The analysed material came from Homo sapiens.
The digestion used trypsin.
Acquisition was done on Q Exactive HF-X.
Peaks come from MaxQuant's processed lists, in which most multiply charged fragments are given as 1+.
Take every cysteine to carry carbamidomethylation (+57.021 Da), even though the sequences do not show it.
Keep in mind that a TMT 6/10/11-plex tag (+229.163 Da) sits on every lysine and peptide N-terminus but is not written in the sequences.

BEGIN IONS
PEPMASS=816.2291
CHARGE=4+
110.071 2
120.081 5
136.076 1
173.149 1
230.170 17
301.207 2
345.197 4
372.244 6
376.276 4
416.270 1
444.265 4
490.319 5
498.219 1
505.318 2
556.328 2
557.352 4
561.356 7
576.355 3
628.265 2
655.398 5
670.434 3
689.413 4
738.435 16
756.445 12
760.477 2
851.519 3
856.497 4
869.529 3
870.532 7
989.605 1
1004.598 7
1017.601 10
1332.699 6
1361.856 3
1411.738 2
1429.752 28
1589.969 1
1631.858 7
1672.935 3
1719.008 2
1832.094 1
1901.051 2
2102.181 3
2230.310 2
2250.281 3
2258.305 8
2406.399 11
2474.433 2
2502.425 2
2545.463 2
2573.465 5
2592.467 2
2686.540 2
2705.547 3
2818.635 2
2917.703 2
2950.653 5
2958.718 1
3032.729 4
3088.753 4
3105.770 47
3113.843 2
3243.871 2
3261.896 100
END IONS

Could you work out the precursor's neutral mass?
3260.887 Da, where the mass equals 4 times (m/z − 1.00728).

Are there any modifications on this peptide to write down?
No modifications to list.

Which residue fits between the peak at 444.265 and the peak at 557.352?
Between the peaks lies a gap of 113.087, matching leucine or isoleucine (L/I), for which the residue mass is 113.084.

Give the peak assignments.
[(505.318, "y2"), (576.355, "y3"), (760.477, "y5"), (1004.598, "y7"), (1361.856, "y8"), (1589.969, "y10"), (1719.008, "y11"), (1832.094, "y12"), (2406.399, "y15"), (2592.467, "y17"), (2705.547, "y18"), (2818.635, "y19"), (2917.703, "y20"), (345.197, "b1"), (444.265, "b2"), (557.352, "b3"), (670.434, "b4"), (856.497, "b6"), (1672.935, "b11"), (1901.051, "b13"), (2258.305, "b14"), (2502.425, "b16"), (2573.465, "b17"), (2686.540, "b18"), (416.270, "a2"), (2230.310, "a14"), (2474.433, "a16"), (2545.463, "a17"), (3261.896, "precursor"), (120.081, "F immonium"), (230.170, "intact tag")]

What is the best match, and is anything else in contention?
DVIIADCGKIEVEKPFAIAKE [99%]

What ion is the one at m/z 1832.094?
The signal at m/z 1832.094 corresponds to y12, namely the last 12 residues (IEVEKPFAIAKE), charge 1+.